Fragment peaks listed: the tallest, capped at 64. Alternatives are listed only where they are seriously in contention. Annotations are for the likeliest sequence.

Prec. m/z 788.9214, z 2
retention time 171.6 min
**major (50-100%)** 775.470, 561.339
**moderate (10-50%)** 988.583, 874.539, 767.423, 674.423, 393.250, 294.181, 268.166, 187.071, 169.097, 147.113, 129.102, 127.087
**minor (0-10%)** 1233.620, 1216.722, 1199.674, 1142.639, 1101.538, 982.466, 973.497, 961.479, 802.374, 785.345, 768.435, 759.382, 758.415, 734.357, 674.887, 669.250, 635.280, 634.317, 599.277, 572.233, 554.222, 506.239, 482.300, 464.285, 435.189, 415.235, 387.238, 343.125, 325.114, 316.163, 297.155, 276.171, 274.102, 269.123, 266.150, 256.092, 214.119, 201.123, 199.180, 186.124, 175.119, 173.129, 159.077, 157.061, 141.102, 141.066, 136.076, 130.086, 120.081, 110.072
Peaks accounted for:
147.113	y1 +K
294.181	y2 +F
393.250	y3 +V
464.285	y4 +A
561.339	y5 +P
674.423	y6 +L
775.470	y7 +T
874.539	y8 +V
988.583	y9 +N
187.071	b2 +GE
274.102	b3 +S
802.374	b8
129.102	y1-H2O
130.086	y1-NH3
276.171	y2-H2O
1199.674	y11-NH3
256.092	b3-H2O
343.125	b4-H2O
572.233	b6-NH3
785.345	b8-NH3
159.077	a2
141.102	internal PA-CO
169.097	internal PA
173.129	internal VT-CO
186.124	internal NV-CO
201.123	internal VT
214.119	internal NV
268.166	internal PAV
316.163	internal SGK[+43.0058]
415.235	internal PAVF
120.081	imm F
Leading candidate: GESSGK[+43.0058]NVTLPAVFK, 99%
Modified residues: carbamylation on K6
Calculated monoisotopic mass: 1575.8257 Da
Precursor error: +1.6 ppm
Explained intensity: 73%
From protein: Large ribosomal subunit protein uL4 (RPL4, P36578)
Observed mass: 1575.828 Da
Order taken from the database: G1-E2, S4-K6

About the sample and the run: The sample analysed here came from Homo sapiens. The sample: strain: LoVo. The enzyme used for digestion was trypsin. Ion dissociation was performed by HCD.